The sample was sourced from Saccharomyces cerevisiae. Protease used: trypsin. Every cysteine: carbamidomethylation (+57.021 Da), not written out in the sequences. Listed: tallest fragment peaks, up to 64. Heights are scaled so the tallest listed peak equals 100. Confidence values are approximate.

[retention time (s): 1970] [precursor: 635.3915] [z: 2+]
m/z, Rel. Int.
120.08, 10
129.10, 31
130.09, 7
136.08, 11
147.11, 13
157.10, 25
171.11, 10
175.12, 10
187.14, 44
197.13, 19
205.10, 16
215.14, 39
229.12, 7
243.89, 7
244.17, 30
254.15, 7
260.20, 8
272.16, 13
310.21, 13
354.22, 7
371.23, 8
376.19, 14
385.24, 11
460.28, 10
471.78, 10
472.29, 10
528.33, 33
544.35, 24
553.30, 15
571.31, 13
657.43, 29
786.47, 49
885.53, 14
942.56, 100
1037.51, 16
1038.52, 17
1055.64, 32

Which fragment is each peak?
* 147.11 = y1 +K
* 244.17 = y2 +P
* 544.35 = y5 +TAK
* 657.43 = y6 +L
* 786.47 = y7 +E
* 885.53 = y8 +V
* 942.56 = y9 +G
* 471.78 = y9^2+
* 1055.64 = y10 +I
* 528.33 = y10^2+
* 215.14 = b2 +LT
* 385.24 = b4 +IG
* 129.10 = y1-H2O
* 130.09 = y1-NH3
* 197.13 = b2-H2O
* 310.21 = b3-H2O
* 187.14 = a2
* 157.10 = GV internal
* 171.11 = IG internal
* 229.12 = VE internal
* 272.16 = TIG internal
* 371.23 = TIGV internal
* 472.29 = y9^2+ M+1

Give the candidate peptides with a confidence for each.
LTIGVELTAKPK (confidence 99%)